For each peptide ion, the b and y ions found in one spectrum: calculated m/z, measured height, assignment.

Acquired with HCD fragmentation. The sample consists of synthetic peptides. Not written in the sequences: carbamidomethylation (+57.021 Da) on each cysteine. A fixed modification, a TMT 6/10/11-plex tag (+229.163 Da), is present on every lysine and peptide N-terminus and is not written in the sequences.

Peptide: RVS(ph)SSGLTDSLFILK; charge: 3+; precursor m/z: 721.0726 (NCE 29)
489.360;100.0 y2
749.512;90.0 y4
780.387;79.0 b12++
602.444;74.0 y3
376.276;64.0 y1
606.795;52.0 b9++
706.853;40.0 b11++
836.929;37.0 b13++
650.311;33.0 b10++
498.757;21.0 b7++
949.628;19.0 y6
893.471;14.0 b14++
862.596;8.0 y5
1165.703;8.0 y8
1064.655;6.0 y7
549.281;5.0 b8++
326.673;4.0 b3++
442.215;4.0 b6++
711.924;4.0 y11++
1212.582;4.0 b9
386.271;3.0 b1

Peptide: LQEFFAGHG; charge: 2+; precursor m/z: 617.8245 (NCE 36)
600.355;100.0 b3
213.098;92.0 y2
747.424;66.0 b4
1022.551;55.0 b7
894.492;49.0 b5
270.120;35.0 y3
965.529;32.0 b6
471.313;27.0 b2
343.254;21.0 b1
341.157;17.0 y4
488.225;7.0 y5
580.309;5.0 b8++
635.294;3.0 y6

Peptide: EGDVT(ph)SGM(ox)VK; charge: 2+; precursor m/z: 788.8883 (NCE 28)
531.261;100.0 b3
766.433;81.0 y5
376.276;50.0 y1
359.213;30.0 b1
630.330;28.0 b4
475.344;18.0 y2
679.401;16.0 y4
1046.516;15.0 y7
1201.501;11.0 b9
811.344;7.0 b5
416.234;6.0 b2
1102.432;6.0 b8
1218.564;6.0 y9
622.380;5.0 y3
947.447;4.0 y6